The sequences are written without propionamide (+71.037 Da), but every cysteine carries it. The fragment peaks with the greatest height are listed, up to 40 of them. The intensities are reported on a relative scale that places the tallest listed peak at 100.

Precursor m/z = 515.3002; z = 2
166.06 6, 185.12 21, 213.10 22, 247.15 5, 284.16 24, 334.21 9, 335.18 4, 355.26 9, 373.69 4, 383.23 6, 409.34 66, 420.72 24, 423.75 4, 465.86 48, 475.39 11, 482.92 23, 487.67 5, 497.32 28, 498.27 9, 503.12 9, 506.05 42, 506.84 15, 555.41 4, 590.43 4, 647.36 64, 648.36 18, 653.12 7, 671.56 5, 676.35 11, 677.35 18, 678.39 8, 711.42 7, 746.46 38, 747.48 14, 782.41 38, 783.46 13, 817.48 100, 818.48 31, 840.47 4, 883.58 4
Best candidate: VLAVGDEAKK
Estimated confidence: secure, 99%
Mods: none; Chemical formula: C45H80N12O15; Calculated monoisotopic mass: 1028.5866 Da; Explained intensity: 68%; Backbone bonds with an ion: 7 of 9; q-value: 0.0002; Residues the ladder does not order: E7-K9
Fragment annotation:
185.12	a(2)
213.10	b(2)
284.16	b(3)
355.26	a(4)
373.69	y(7)++
383.23	b(4)
409.34	y(8)++
465.86	y(9)++
475.39	y(4)
506.05	prec-H2O++
555.41	b(6)
590.43	y(5)
647.36	y(6)
648.36	y(6) iso1
746.46	y(7)
747.48	y(7) iso1
817.48	y(8)
818.48	y(8) iso1
883.58	b(9)

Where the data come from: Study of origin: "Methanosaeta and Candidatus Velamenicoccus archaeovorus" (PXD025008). Sample conditions: run type: fraction series; organism: Methanosaeta and Candidatus Velamenicoccus archaeovorus (enrichment culture); material: cells; medium: methanogenic medium with limonene as carbon source; extract: 10 000 S pellet (10kS cells); fraction: gel slice 02. The proteins underwent trypsin digestion. The instrument was LTQ Orbitrap Velos, and the fragmentation method was CID. Fragment masses are of low resolution, good to about 0.5 m/z.